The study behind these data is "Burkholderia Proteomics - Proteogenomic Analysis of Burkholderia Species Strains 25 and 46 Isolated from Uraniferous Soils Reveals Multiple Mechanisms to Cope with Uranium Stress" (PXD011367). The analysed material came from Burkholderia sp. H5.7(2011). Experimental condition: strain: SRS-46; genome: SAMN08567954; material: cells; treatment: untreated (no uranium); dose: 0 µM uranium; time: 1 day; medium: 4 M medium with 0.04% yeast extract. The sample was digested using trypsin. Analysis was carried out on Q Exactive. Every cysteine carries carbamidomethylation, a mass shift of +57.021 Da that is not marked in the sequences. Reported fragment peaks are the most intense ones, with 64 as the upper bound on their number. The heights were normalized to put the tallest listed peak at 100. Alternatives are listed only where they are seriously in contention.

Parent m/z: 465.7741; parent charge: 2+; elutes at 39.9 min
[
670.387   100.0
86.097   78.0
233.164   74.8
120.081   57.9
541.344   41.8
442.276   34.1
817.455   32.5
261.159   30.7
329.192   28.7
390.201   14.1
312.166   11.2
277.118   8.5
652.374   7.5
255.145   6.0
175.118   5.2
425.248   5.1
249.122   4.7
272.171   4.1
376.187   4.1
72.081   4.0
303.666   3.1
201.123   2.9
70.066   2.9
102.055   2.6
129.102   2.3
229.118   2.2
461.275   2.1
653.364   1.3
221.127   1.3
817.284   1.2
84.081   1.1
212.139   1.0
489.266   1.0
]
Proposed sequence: no confident match
Observed mass: 929.534 Da